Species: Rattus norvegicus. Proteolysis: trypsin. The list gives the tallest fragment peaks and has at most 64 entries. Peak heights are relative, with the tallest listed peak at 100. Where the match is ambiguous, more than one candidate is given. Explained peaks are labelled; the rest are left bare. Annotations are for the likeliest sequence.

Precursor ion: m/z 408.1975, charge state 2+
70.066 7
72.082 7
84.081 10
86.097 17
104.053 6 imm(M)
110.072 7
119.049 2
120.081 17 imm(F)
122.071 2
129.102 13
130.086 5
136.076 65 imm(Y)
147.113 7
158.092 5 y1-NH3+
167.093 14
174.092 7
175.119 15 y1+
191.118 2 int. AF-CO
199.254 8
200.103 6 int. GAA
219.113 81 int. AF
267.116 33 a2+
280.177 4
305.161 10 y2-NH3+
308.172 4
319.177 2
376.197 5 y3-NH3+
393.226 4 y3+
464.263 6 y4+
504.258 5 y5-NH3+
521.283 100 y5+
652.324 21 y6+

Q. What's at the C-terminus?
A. Residue: arginine (R).

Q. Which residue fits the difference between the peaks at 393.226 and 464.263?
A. Delta = 71.037; match: alanine (A) (residue mass 71.037).

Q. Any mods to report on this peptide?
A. No.

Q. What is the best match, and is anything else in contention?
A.
1. YMGAAFR, probability 0.99

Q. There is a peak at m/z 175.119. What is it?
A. The signal at m/z 175.119 corresponds to y1+, namely the last residue (R), charge 1+.

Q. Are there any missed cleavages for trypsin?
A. No missed cleavages.